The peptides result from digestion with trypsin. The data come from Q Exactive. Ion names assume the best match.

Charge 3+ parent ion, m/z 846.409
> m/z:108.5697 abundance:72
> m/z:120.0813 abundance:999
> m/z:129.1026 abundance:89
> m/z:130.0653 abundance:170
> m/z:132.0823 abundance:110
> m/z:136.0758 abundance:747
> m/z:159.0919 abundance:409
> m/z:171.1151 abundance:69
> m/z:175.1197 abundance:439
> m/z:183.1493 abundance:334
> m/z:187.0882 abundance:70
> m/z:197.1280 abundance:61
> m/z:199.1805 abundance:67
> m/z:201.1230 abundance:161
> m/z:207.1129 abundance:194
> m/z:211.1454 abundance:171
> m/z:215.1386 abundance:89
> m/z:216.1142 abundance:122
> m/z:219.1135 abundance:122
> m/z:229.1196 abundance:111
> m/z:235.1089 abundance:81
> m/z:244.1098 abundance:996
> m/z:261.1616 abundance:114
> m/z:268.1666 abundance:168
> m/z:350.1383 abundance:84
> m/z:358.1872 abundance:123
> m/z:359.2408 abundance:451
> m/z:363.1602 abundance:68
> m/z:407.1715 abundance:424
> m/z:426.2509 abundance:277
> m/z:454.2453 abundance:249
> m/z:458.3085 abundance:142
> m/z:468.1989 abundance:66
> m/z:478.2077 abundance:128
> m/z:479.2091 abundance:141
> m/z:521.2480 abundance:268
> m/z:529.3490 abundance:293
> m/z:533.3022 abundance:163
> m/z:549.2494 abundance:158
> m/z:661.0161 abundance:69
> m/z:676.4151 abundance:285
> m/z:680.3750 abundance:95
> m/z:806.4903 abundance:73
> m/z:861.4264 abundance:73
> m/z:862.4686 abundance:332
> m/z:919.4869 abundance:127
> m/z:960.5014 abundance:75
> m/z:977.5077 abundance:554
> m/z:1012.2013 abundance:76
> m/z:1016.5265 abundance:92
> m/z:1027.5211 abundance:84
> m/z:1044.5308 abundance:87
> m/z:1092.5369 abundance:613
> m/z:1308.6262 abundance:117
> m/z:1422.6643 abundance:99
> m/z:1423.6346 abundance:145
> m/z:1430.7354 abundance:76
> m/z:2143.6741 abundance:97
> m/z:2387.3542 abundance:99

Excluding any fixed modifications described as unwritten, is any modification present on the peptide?
Yes, modified as follows: deamidation on N15.

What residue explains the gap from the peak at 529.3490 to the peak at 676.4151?
Peak-to-peak difference 147.0661; matches phenylalanine (F), residue mass 147.0684.

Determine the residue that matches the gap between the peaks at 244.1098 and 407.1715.
Gap of 163.0617 observed, consistent with residue mass 163.0633 for tyrosine (Y).

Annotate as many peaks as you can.
imm(F) at 120.0813, imm(Y) at 136.0758, imm(W) at 159.0919, internal-IG at 171.1151, y1 at 175.1197, internal-PI-CO at 183.1493, internal-ID-CO at 201.1230, internal-YA-CO at 207.1129, internal-PI at 211.1454, a2 at 216.1142, internal-FA at 219.1135, internal-ID at 229.1196, internal-YA at 235.1089, b2 at 244.1098, internal-PIG at 268.1666, y3 at 359.2408, b3 at 407.1715, internal-PIGW at 454.2453, y4 at 458.3085, b4 at 478.2077, y5 at 529.3490, b5 at 549.2494, y6 at 676.4151, y15²⁺ at 861.4264, y8 at 862.4686, y9 at 977.5077, y10 at 1092.5369, y13 at 1422.6643

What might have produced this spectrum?
GWYAAPIGWIDSQDN[Deamidated]GEFAVAIR [0.99]

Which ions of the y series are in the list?
y1, y3, y4, y5, y6, y8, y9, y10, y13 and y15.

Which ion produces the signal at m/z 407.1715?
That peak, m/z 407.1715, is b3: the first 3 residues (GWY), charge 1+.

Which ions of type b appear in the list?
b2, b3, b4 and b5.